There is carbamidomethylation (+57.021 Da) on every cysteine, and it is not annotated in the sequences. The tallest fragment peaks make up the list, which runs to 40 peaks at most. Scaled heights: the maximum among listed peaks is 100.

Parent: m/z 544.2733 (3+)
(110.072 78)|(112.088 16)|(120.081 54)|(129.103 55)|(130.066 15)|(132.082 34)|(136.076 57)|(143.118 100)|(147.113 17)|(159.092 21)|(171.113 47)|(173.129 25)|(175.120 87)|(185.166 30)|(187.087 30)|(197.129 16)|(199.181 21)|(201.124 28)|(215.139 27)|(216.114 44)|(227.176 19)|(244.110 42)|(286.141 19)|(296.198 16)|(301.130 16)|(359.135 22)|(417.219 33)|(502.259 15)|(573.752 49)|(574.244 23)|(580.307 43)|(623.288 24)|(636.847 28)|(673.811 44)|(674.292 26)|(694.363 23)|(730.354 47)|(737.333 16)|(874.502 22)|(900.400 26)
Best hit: GWDIGVAGMAVGGERR 90%
PTMs: none | Molecular formula: C69H111N23O21S | Theoretical neutral mass: 1629.8046 Da | Protein match: FK506-binding protein 4 (fkr-4, Q7SCN0) | Organism: Neurospora crassa | Precursor neutral mass: 1629.798 Da | Residues the ladder does not order: G1-W2, G5-V6, A7-R15
Assignments:
(110.072 78) ?|(112.088 16) immonium R-NH3|(120.081 54) ?|(129.103 55) ?|(130.066 15) ?|(132.082 34) ?|(136.076 57) ?|(143.118 100) ?|(147.113 17) ?|(159.092 21) immonium W|(171.113 47) ?|(173.129 25) ?|(175.120 87) y_1|(185.166 30) ?|(187.087 30) ?|(197.129 16) ?|(199.181 21) ?|(201.124 28) ?|(215.139 27) ?|(216.114 44) a_2|(227.176 19) ?|(244.110 42) b_2|(286.141 19) int DIG|(296.198 16) ?|(301.130 16) ?|(359.135 22) b_3|(417.219 33) ?|(502.259 15) y_10++|(573.752 49) ?|(574.244 23) ?|(580.307 43) y_12++|(623.288 24) ?|(636.847 28) y_13++|(673.811 44) ?|(674.292 26) ?|(694.363 23) y_14++|(730.354 47) ?|(737.333 16) ?|(874.502 22) ?|(900.400 26) ?

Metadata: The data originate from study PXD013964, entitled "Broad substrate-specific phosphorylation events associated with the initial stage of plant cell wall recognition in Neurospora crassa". The sample was sourced from Neurospora crassa. Sample details: strain: FGSC 2489; genotype: wild type; medium: Vogel's salts, pre-grown on 2% sucrose; treatment: D-xylose; dose: 2 mM; time: 2 minute. Cleaved with trypsin. Data acquired on Q Exactive.